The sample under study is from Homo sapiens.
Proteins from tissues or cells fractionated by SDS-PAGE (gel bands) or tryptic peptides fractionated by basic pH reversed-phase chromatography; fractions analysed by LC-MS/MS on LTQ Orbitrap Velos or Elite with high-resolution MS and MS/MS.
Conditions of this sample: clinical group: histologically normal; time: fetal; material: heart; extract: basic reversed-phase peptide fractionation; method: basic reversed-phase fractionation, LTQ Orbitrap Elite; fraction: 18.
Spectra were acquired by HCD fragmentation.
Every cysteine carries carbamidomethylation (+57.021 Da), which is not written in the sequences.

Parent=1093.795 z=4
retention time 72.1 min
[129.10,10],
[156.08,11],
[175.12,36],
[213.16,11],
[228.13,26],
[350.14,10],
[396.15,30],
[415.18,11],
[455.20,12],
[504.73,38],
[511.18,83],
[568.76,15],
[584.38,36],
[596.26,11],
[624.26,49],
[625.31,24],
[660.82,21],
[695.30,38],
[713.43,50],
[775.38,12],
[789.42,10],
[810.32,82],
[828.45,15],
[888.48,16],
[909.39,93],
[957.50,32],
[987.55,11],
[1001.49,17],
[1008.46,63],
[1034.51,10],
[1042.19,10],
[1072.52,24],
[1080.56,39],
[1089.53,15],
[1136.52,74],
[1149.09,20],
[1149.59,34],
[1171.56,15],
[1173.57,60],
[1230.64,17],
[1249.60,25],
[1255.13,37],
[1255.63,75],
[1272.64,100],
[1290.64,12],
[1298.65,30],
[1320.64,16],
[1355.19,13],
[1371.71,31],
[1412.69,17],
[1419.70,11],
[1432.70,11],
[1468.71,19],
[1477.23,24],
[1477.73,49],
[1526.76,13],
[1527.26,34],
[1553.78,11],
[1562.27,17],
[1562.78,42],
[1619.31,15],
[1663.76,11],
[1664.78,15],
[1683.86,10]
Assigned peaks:
  175.12 y1
  213.16 internal-VL
  228.13 internal-VQ
  350.14 internal-PDH
  396.15 b3
  415.18 internal-DLAD
  455.20 b8^2+
  504.73 b9^2+
  511.18 b4
  568.76 b10^2+
  584.38 y5
  596.26 a5
  624.26 b5
  625.31 b11^2+
  660.82 b12^2+
  695.30 b6
  713.43 y6
  810.32 b7
  828.45 y7
  909.39 b8
  957.50 y8
  1008.46 b9
  1072.52 y9
  1080.56 y19^2+
  1089.53 prec-NH3^4+
  1136.52 b10
  1149.09 y20^2+
  1149.59 y20^2+ M+1
  1173.57 y10
  1249.60 b11
  1255.13 y22^2+
  1255.63 y22^2+ M+1
  1272.64 y11
  1298.65 y23^2+
  1320.64 b12
  1355.19 y24^2+
  1371.71 y12
  1412.69 y25^2+
  1419.70 b13
  1432.70 b26^2+
  1468.71 y26-NH3^2+
  1477.23 y26^2+
  1477.73 y26^2+ M+1
  1526.76 y27^2+
  1527.26 y27^2+ M+1
  1562.27 y28^2+
  1562.78 y28^2+ M+1
  1663.76 b15
  1664.78 b15 M+1
Candidate: (+42.01)-SEHDLADVVQIAVEDLSPDHPVVLENHVVTDEDEPALKR - 99%
Elemental formula: C189H299N51O68 | Calculated monoisotopic mass: 4371.1507 Da | Matched intensity: 90% | Bonds covered: 27 of 38 | Neutral mass: 4371.151 Da